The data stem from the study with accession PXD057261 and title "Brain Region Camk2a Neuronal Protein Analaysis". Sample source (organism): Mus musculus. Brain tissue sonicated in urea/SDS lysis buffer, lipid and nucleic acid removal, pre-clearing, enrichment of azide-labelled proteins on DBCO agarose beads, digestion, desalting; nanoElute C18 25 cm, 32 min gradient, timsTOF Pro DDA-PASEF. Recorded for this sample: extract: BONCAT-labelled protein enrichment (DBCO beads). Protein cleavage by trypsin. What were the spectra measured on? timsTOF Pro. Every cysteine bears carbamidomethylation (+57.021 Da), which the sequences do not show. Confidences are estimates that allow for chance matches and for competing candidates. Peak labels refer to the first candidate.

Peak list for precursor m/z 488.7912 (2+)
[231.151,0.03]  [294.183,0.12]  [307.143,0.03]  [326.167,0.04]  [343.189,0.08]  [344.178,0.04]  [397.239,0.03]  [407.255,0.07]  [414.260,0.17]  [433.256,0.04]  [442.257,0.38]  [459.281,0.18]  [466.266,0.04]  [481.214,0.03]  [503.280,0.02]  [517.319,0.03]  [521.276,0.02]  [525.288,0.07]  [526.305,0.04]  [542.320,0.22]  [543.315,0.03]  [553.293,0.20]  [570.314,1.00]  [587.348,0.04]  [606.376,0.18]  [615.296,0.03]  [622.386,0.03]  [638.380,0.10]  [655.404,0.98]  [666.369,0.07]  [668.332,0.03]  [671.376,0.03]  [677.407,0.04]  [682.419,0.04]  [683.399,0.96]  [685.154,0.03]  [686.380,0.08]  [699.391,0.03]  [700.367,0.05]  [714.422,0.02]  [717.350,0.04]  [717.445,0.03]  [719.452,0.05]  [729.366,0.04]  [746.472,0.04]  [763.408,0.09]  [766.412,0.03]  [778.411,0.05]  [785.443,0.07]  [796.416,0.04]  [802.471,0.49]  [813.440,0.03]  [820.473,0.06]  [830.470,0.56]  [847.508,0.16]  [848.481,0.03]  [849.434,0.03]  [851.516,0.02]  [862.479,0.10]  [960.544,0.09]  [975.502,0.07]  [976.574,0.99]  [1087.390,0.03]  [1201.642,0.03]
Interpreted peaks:
294.183	y2
820.473	y6
343.189	b2
442.257	b3
570.314	b4
683.399	b5
830.470	b6
553.293	b4-NH3
666.369	b5-NH3
813.440	b6-NH3
414.260	a3
542.320	a4
655.404	a5
802.471	a6
976.574	precursor
Peptide call: RWVQLFK
Probability correct: 99%
Monoisotopic mass: 975.5654 Da | Bonds covered: 6 of 6 | Source protein: Ubiquitin-protein ligase E3C (Ube3c, Q80U95) | Protein's organism: Mus musculus | Measured neutral mass: 975.568 Da